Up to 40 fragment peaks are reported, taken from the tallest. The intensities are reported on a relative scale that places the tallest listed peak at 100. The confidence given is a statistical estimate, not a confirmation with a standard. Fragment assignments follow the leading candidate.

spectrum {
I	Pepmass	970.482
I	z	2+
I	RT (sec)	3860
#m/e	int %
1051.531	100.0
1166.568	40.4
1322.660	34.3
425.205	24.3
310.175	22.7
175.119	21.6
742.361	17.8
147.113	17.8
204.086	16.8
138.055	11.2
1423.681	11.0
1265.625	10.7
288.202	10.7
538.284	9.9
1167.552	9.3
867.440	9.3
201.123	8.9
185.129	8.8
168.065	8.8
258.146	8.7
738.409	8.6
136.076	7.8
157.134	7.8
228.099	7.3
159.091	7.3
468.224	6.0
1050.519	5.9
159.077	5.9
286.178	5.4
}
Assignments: 147.113 (y1 +K) | 310.175 (y2 +Y) | 425.205 (y3 +D) | 538.284 (y4 +L) | 738.409 (y6 +SL) | 867.440 (y7 +E) | 1051.531 (y9 +PS) | 1166.568 (y10 +D) | 1265.625 (y11 +V) | 1322.660 (y12 +G) | 1423.681 (y13 +T) | 185.129 (b2 +LA) | 286.178 (b3 +T) | 157.134 (a2) | 159.077 (int TG) | 201.123 (int SL) | 258.146 (int TGV) | 136.076 (imm Y)
Call: LATGSSTGVDPSESLLDYK, very high
Mods: none; Share of listed intensity explained: 74%; Cleavages seen: 13 of 18; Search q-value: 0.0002; Source protein: Nucleoprotein TPR/MLP1-2 domain-containing protein (DPMN_082895, A0A9D4BAK3); Neutral mass: 1938.949 Da; Residues the ladder does not order: L1-A2, G4-S6, P11-S12, S14-L15

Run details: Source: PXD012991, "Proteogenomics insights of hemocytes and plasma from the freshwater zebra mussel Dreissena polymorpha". Species sampled: Dreissena polymorpha. enzyme=trypsin. Acquisition instrument: Q Exactive.